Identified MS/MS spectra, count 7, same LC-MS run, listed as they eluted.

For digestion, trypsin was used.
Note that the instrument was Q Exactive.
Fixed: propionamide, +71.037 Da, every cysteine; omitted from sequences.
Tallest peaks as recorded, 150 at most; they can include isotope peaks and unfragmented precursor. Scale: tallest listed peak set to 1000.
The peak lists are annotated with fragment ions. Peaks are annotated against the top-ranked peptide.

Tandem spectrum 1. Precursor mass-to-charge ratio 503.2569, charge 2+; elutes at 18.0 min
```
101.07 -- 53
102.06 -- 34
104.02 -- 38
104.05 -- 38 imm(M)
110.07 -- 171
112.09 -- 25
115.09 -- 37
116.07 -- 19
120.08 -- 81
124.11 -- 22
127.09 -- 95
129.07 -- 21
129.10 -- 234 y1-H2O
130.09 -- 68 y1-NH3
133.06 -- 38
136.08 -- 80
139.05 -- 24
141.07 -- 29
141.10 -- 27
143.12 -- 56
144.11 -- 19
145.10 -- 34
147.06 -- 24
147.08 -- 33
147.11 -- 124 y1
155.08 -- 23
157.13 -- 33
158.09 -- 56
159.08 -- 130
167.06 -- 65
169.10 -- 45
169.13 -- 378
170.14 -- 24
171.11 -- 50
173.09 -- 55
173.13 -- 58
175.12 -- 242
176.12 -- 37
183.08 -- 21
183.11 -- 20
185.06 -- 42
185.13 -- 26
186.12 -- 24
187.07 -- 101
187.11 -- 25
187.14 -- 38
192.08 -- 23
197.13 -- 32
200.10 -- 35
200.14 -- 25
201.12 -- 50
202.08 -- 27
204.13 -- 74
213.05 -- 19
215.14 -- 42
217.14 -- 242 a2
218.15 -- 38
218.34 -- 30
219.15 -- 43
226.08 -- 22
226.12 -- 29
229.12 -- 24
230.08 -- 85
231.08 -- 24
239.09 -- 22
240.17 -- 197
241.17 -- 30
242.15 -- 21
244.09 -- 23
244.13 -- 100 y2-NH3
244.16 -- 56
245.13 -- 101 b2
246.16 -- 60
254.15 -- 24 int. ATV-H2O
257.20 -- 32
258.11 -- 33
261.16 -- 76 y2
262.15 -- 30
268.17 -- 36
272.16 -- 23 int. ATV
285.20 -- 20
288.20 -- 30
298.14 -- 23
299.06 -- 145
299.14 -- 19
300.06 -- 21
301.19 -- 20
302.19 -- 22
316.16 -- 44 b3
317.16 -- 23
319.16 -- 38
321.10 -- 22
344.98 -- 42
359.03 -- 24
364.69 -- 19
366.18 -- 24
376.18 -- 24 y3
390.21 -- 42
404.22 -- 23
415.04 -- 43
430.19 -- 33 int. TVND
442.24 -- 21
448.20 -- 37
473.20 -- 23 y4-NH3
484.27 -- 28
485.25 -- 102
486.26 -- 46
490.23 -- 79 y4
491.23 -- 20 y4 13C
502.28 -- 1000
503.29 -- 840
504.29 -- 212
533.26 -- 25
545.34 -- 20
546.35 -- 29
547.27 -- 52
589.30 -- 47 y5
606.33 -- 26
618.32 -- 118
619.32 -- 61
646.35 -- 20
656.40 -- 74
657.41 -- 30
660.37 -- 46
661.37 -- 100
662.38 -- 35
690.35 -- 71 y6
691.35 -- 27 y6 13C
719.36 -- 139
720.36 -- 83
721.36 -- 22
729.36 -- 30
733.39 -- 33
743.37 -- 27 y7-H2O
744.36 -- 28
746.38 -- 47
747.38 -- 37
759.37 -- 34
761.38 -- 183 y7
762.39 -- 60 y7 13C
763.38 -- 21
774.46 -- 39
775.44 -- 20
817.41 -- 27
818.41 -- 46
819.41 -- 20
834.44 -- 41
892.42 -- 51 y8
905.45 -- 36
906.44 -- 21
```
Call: LMATVNDNK
Est. probability: 99%
Precursor mass error: +3.1 ppm | Explained intensity: 18% | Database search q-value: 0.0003 | Residues whose order the peaks leave open: none

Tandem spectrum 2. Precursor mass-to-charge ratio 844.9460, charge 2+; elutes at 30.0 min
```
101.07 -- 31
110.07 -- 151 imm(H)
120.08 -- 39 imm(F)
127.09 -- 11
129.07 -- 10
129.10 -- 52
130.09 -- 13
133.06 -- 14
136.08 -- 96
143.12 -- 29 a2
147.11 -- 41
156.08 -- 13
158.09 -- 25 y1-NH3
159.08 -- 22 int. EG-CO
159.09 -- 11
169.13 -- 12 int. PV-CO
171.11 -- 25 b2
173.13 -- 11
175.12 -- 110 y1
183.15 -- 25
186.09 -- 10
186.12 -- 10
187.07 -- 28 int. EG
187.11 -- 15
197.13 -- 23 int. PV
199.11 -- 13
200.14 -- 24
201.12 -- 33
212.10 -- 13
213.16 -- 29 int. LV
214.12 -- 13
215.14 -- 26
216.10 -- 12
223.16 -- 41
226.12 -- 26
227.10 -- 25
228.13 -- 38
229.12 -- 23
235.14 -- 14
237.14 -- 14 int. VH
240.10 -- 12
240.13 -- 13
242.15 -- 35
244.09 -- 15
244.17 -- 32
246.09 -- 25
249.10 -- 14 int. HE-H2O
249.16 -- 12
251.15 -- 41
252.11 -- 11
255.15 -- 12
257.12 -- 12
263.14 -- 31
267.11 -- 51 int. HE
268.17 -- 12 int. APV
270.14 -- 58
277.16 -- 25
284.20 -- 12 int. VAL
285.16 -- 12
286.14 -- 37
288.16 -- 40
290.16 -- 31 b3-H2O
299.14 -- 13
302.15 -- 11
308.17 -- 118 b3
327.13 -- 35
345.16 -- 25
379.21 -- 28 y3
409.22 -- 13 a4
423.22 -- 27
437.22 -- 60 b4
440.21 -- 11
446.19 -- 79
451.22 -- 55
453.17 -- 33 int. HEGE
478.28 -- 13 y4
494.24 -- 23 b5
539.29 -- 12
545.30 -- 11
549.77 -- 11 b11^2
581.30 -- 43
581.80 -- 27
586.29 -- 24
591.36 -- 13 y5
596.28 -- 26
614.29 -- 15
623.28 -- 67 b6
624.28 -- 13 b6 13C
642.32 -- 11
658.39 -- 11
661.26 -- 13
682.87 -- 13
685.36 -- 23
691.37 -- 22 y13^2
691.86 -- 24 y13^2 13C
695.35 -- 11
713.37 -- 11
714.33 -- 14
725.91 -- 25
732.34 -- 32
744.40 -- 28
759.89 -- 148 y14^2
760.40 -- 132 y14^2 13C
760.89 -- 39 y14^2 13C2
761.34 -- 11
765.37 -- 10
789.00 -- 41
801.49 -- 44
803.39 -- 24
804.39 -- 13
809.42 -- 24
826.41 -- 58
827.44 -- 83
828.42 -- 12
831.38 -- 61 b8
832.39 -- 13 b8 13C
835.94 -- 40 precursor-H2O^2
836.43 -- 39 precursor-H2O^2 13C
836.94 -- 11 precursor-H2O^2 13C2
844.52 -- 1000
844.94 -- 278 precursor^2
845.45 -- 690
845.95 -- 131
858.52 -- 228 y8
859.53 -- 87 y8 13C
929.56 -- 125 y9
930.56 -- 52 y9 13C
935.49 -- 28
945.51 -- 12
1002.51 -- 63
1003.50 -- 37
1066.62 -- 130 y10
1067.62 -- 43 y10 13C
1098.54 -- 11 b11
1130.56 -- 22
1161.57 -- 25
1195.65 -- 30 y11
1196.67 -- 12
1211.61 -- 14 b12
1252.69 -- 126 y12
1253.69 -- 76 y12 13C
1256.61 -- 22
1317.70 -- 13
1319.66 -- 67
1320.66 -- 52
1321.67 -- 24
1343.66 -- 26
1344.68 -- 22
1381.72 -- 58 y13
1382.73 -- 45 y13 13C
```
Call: AVHEGEHAPVALVFGR
Est. probability: 99%
Precursor mass error: -1.2 ppm | Explained intensity: 40% | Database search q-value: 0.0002 | Residues whose order the peaks leave open: A1-V2, P9-A11, F14-G15

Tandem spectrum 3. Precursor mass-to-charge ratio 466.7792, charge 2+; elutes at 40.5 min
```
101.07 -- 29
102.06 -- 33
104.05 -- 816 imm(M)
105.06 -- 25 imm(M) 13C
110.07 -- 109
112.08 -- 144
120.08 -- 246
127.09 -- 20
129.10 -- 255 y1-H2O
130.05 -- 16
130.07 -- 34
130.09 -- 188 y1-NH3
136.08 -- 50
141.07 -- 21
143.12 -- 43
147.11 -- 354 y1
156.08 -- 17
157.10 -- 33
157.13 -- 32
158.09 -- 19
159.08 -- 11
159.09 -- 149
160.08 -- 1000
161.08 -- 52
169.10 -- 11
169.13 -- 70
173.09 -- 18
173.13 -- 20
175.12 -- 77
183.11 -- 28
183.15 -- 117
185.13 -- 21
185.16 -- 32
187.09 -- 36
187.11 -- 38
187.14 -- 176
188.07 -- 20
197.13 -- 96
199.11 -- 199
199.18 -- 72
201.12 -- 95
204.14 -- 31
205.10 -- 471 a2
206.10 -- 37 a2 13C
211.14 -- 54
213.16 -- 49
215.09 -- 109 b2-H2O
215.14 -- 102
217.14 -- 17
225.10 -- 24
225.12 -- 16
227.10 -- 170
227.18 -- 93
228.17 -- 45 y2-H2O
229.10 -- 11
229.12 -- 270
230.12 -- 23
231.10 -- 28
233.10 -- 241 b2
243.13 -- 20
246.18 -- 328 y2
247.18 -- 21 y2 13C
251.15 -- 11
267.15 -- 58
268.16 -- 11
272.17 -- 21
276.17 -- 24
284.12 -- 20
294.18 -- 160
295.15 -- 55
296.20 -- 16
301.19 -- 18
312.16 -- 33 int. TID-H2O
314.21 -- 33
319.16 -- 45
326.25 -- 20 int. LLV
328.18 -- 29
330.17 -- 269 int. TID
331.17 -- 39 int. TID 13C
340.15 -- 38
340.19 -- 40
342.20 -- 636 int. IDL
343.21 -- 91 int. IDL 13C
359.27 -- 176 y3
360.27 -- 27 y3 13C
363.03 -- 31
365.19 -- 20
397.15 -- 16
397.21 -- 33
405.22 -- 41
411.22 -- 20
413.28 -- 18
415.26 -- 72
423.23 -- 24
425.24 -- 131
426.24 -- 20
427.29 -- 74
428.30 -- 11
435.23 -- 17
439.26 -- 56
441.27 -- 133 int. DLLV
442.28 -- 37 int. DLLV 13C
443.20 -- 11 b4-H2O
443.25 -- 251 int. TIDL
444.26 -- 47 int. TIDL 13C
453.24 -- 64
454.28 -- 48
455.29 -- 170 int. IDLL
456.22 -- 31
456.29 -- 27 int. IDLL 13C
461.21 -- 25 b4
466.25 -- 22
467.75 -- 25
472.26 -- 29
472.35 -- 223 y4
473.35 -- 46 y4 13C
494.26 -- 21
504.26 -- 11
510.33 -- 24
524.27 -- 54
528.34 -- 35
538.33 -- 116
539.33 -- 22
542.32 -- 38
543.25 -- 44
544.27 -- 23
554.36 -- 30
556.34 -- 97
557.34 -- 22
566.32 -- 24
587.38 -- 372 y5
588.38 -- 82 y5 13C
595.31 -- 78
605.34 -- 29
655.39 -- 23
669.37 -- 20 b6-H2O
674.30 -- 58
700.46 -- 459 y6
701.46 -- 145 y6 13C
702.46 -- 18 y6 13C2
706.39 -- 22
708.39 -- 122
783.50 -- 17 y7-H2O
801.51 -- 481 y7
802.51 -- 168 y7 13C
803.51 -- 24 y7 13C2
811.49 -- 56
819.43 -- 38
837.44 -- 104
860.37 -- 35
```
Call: MTIDLLVK
Est. probability: 99%
Precursor mass error: +2.8 ppm | Explained intensity: 51% | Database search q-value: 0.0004 | Residues whose order the peaks leave open: none

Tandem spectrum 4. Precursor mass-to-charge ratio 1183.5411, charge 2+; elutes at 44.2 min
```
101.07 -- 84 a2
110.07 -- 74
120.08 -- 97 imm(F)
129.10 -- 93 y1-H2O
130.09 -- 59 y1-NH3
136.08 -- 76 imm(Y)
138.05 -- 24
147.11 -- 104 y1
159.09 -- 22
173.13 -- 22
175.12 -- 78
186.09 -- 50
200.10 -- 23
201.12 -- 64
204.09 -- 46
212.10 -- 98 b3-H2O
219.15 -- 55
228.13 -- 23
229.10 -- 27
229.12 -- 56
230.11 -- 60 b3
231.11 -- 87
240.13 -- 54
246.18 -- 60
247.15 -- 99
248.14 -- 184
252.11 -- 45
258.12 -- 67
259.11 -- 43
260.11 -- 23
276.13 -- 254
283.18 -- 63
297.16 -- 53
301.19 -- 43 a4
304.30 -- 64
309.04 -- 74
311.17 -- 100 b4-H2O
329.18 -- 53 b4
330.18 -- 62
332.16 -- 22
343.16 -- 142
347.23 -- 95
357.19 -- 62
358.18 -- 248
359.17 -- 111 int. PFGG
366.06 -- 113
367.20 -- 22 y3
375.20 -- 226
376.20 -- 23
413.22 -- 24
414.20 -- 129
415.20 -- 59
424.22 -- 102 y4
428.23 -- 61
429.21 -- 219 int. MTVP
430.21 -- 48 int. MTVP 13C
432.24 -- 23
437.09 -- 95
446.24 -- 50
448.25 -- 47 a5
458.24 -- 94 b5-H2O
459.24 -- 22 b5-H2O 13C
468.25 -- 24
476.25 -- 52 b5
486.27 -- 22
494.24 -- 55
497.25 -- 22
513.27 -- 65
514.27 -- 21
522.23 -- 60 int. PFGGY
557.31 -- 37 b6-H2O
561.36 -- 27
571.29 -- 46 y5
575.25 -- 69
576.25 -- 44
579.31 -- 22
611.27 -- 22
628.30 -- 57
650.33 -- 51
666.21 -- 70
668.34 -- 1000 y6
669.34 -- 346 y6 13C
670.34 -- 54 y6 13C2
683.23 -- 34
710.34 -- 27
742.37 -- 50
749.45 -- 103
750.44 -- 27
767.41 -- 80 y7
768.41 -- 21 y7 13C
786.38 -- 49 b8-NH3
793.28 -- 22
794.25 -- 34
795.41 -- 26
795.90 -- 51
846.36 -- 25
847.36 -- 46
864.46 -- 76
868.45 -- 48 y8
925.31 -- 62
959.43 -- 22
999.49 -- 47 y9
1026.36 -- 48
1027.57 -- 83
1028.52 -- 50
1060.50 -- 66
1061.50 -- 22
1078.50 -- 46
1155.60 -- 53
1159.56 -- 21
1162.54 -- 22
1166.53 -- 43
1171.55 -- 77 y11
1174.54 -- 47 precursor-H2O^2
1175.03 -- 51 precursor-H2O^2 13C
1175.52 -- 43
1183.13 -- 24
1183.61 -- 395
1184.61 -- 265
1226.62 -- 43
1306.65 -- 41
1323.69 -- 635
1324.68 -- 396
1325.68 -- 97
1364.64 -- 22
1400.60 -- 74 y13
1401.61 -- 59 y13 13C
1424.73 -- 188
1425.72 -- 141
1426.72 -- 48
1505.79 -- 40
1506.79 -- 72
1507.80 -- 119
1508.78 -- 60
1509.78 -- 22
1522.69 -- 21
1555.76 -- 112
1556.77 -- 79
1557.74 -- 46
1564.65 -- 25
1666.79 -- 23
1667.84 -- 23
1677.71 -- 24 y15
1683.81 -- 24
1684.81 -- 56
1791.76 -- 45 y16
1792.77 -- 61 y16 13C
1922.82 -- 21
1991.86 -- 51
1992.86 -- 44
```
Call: AGTVFVNNYNDGDMTVPFGGYK
Est. probability: 99%
Precursor mass error: -0.4 ppm | Explained intensity: 32% | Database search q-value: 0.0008 | Residues whose order the peaks leave open: A1-T3, N8-Y9, N10-D11, G12-D13, G20-Y21

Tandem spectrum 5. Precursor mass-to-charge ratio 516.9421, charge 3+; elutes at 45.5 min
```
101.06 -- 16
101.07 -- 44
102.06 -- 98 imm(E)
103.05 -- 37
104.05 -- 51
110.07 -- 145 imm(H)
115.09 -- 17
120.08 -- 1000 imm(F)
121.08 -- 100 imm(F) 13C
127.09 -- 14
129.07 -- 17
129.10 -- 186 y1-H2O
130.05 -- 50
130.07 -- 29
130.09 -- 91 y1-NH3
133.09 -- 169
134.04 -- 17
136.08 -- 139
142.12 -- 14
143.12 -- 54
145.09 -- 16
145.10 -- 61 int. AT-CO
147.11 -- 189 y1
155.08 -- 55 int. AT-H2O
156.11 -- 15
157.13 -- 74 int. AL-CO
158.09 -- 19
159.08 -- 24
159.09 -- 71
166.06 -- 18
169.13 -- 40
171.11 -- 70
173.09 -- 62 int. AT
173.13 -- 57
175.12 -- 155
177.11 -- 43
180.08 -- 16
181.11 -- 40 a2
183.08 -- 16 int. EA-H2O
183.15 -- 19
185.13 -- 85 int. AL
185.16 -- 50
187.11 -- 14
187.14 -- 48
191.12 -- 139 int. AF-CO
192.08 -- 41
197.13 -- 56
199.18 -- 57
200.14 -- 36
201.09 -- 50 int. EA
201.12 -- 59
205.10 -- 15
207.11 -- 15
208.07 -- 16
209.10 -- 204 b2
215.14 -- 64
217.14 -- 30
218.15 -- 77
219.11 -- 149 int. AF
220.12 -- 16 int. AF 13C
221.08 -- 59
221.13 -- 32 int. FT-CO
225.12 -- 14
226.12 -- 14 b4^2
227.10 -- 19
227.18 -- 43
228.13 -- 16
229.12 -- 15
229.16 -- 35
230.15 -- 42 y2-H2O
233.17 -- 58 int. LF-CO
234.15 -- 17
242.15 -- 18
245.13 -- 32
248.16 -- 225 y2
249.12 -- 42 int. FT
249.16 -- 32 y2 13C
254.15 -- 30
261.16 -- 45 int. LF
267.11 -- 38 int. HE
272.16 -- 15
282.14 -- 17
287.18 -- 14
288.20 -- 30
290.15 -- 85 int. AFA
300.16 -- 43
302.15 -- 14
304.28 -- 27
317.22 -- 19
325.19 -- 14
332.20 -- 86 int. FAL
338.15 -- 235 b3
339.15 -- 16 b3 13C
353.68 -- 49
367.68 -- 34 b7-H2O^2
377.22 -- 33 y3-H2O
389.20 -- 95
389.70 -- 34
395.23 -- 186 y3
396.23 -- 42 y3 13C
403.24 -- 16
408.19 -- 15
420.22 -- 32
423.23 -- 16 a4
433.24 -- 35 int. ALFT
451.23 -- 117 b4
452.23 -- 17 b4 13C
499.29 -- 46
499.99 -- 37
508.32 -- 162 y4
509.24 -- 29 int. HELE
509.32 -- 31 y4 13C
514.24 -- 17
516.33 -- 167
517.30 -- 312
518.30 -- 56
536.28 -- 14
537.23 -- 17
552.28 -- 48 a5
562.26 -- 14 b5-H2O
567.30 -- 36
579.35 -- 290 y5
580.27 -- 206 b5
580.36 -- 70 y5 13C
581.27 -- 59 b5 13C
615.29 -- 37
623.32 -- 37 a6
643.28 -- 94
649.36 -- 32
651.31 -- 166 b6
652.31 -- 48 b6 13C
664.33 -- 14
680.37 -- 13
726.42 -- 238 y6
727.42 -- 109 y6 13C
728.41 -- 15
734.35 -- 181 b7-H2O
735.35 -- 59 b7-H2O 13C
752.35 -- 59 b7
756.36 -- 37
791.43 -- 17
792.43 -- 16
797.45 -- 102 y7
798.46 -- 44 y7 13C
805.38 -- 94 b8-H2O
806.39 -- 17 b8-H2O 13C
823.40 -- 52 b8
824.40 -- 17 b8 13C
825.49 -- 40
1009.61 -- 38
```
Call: AHELEATAFALFTK
Est. probability: 99%
Precursor mass error: +3.9 ppm | Explained intensity: 64% | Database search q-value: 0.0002 | Residues whose order the peaks leave open: A1-H2

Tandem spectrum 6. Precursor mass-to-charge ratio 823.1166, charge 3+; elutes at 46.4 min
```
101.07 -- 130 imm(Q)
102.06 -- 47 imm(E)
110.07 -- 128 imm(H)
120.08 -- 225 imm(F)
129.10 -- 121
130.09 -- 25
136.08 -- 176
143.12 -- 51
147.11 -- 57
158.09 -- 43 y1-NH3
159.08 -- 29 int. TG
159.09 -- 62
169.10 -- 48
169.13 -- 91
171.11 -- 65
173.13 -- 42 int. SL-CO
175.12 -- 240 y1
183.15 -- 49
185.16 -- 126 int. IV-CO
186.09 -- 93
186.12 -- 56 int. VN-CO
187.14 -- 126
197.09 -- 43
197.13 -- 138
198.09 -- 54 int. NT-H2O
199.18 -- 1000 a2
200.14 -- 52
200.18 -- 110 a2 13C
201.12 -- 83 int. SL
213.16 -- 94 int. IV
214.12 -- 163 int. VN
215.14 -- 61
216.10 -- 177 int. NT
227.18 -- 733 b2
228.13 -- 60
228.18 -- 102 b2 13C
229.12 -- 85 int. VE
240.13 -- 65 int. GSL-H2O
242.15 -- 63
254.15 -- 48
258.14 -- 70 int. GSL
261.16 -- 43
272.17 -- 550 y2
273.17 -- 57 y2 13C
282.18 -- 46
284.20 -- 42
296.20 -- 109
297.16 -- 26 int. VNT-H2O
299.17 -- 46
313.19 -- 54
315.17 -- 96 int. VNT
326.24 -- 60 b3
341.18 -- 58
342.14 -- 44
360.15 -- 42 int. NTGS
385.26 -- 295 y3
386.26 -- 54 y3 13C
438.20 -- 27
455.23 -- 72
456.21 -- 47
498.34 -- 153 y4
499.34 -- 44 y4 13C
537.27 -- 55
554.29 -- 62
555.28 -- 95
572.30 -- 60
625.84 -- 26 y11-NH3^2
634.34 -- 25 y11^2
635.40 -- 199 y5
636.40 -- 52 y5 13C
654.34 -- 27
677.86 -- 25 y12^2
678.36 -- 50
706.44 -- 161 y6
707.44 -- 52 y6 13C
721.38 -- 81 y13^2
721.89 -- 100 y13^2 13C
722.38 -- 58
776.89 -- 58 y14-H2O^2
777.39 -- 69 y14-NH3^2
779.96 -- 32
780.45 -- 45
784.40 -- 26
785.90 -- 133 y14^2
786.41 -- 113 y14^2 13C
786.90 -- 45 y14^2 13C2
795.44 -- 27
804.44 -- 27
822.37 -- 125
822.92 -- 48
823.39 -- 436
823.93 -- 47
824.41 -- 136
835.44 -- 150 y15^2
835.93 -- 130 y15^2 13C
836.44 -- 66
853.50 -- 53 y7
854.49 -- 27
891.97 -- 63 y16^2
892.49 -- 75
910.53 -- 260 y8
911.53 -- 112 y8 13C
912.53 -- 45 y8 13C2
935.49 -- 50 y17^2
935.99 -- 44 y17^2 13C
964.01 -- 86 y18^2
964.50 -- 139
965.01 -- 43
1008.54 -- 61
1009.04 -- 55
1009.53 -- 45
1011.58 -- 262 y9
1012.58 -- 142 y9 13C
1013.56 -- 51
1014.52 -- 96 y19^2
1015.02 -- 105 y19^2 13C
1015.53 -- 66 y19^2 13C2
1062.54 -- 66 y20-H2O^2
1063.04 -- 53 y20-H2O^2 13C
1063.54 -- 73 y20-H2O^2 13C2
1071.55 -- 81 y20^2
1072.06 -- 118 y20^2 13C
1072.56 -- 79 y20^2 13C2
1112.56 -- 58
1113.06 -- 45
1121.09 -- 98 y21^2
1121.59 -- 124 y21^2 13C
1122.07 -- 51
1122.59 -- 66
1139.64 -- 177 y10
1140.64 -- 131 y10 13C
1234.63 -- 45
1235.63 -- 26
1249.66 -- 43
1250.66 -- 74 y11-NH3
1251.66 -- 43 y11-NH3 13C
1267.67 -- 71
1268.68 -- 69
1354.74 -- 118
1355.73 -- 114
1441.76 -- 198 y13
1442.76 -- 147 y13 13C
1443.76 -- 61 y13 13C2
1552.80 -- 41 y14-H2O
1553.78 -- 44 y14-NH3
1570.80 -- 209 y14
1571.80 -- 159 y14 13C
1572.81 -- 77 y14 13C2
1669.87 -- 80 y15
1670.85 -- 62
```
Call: LIVNTGSLVESSQQTGFAHLLPR
Est. probability: 99%
Precursor mass error: +2.0 ppm | Explained intensity: 68% | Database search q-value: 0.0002 | Residues whose order the peaks leave open: none

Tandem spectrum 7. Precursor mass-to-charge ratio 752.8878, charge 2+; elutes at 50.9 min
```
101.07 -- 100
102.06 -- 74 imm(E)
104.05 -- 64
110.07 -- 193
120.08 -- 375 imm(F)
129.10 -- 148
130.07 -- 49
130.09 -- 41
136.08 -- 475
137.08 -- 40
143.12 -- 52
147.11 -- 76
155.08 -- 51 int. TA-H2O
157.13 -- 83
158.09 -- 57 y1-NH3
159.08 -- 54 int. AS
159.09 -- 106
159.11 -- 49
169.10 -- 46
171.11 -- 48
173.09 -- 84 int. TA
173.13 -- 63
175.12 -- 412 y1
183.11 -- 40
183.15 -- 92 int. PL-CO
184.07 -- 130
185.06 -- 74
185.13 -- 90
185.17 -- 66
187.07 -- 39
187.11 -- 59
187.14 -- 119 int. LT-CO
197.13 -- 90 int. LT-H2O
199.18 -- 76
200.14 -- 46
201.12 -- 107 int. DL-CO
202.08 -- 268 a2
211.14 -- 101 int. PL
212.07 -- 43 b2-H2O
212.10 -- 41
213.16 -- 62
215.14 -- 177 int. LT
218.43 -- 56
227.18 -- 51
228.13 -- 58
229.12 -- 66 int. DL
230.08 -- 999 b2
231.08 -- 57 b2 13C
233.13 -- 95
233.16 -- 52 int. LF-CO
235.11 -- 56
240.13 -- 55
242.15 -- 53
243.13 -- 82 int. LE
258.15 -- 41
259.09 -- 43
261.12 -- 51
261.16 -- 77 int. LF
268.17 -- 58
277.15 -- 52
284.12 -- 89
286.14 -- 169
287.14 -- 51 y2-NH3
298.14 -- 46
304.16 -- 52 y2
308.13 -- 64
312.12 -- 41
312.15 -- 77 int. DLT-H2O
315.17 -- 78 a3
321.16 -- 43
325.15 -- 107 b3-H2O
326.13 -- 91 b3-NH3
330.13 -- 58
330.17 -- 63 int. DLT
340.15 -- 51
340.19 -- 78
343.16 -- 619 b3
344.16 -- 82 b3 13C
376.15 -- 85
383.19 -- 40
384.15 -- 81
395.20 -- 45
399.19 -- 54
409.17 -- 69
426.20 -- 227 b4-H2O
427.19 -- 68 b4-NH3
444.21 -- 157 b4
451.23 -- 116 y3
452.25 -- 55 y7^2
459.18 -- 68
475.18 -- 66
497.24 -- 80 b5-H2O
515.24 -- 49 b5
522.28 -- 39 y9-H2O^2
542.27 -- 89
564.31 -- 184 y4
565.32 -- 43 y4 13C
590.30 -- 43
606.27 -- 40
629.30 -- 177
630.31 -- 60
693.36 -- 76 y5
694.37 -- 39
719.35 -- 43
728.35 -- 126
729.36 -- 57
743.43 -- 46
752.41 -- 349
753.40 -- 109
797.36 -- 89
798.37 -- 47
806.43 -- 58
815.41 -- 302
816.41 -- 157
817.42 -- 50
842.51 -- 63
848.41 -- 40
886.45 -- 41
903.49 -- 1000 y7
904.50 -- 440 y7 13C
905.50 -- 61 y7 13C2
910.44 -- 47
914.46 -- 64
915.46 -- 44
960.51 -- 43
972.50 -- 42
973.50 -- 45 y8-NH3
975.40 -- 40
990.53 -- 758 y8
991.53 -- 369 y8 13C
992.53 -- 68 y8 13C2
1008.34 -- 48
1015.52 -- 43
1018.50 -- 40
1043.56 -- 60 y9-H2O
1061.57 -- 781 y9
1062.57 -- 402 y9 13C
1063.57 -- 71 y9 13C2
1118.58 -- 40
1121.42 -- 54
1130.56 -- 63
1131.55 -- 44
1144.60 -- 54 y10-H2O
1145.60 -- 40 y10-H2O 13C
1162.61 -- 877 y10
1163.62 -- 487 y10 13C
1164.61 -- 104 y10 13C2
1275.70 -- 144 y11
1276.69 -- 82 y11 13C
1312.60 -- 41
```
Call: NDLTASPLELFER
Est. probability: 99%
Precursor mass error: +2.7 ppm | Explained intensity: 63% | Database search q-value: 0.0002 | Residues whose order the peaks leave open: N1-D2, P7-L8